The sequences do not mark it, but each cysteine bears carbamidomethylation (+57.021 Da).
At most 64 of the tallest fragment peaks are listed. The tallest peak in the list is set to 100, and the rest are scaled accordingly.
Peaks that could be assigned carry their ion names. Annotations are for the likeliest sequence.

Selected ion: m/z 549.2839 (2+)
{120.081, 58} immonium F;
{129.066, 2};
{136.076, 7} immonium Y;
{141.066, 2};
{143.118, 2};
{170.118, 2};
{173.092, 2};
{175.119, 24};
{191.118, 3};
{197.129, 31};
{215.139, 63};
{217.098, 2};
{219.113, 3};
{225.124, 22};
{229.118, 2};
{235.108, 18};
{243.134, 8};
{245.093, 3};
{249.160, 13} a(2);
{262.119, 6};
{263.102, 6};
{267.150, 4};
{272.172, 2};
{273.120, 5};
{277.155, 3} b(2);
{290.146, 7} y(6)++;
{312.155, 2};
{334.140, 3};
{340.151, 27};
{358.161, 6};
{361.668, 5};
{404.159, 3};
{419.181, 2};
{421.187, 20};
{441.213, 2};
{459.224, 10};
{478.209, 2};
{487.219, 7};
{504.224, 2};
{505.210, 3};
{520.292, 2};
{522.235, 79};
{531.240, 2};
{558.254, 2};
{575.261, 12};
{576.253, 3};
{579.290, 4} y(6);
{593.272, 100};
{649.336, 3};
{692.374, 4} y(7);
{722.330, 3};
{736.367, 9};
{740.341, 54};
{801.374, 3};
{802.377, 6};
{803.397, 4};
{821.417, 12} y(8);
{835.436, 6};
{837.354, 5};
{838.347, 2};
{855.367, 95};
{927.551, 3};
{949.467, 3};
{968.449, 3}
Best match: YIELGNFGGK (confidence 90%)
Molecular formula: C51H76N12O15 | Calculated monoisotopic mass: 1096.5553 Da | Mass error: -1.9 ppm | Matched intensity: 13% | Backbone bonds with an ion: 3 of 9 | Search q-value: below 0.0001 | Observed mass: 1096.553 Da | Order not fixed by the main ion series: Y1-I2, G5-K10
Further peaks fit a co-eluting peptide: ELDFATMDR [z=2] - y(1) 175.119, b(2) 243.134, b(3) 358.161, y(3) 421.187, y(4) 522.235, y(5) 593.272, y(6) 740.341, y(7) 855.367, y(8) 968.449

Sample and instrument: Organism(s): Moorella thermoacetica ATCC 39073. Sample details: strain: ATCC 39073. The peptides come from proteins digested with trypsin. Instrument: Orbitrap Fusion Lumos (fragmentation by HCD).